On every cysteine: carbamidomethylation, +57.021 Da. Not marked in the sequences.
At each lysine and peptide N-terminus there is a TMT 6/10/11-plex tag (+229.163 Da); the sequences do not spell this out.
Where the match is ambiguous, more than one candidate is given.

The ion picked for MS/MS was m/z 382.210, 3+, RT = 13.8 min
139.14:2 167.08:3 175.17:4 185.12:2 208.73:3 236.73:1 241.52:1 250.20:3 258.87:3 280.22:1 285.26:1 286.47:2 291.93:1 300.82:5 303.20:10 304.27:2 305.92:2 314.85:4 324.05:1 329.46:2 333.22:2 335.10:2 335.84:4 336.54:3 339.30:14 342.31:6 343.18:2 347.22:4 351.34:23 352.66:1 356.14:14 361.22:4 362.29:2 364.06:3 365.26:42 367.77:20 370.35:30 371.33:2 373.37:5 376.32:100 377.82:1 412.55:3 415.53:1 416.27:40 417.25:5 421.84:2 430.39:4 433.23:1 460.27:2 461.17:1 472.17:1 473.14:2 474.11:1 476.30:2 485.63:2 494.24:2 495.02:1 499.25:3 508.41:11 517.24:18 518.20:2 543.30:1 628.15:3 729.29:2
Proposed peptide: EGPDTLQR
Posterior probability: 0.75
Next best: VSPDDVQR, 0.20
Ions assigned for the leading candidate:
- 175.17: y1
- 250.20: y4-H2O^2
- 303.20: y2
- 314.85: b4^2
- 356.14: b5-H2O^2 or y6-H2O^2
- 365.26: y6^2 or b5^2
- 376.32: prec-H2O^3
- 416.27: y3 or b2
- 421.84: b6^2
- 517.24: y4
- 518.20: y4+i

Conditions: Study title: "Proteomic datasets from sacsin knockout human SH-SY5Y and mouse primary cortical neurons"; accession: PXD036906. In terms of species, the sample is from Mus musculus. Proteins were subjected to digestion with trypsin. Note that fragmentation was by CID. Fragments were measured at unit resolution, so match them within 0.5 m/z.